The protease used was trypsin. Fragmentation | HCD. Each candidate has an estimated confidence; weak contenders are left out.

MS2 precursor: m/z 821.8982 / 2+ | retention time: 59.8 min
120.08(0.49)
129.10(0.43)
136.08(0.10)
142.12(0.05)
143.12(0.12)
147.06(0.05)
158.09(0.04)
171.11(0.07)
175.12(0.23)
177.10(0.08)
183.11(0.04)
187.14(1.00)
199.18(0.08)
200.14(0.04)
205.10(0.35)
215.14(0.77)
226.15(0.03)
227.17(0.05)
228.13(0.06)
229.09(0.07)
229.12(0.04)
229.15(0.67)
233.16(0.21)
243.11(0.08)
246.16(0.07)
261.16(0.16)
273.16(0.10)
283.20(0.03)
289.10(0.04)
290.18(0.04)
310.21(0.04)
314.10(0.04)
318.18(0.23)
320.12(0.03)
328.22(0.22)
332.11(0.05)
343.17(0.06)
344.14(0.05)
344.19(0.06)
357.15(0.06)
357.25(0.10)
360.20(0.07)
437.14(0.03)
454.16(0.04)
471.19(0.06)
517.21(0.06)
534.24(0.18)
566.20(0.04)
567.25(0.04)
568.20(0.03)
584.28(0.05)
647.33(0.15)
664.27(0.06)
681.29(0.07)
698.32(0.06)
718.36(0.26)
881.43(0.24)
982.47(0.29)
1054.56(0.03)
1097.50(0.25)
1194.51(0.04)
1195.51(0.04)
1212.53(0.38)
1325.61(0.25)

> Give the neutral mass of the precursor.
It comes to 1641.782 Da, via (m/z − 1.00728) × 2.

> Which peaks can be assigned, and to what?
m/z 120.08: immonium F
m/z 136.08: immonium Y
m/z 143.12: internal GI-CO
m/z 158.09: y1-NH3
m/z 171.11: internal GI
m/z 175.12: y1
m/z 177.10: a2
m/z 199.18: internal IL-CO
m/z 205.10: b2
m/z 227.17: internal IL
m/z 229.12: internal LD
m/z 246.16: y2
m/z 289.10: internal C(pam)N
m/z 290.18: a3
m/z 314.10: internal DDT-H2O
m/z 318.18: b3
m/z 332.11: internal DDT
m/z 343.17: y3-NH3
m/z 344.14: internal LDD
m/z 360.20: y3
m/z 517.21: y4-NH3
m/z 534.24: y4
m/z 647.33: y5
m/z 718.36: y6
m/z 881.43: y7
m/z 982.47: y8
m/z 1097.50: y9
m/z 1194.51: y10-H2O
m/z 1195.51: y10-NH3
m/z 1212.53: y10
m/z 1325.61: y11

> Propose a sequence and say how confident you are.
FGILDDTYALC(pam)NAR
Conf.: strong, 90%

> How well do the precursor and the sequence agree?
The expected m/z is 821.8983, making the error -0.1 ppm.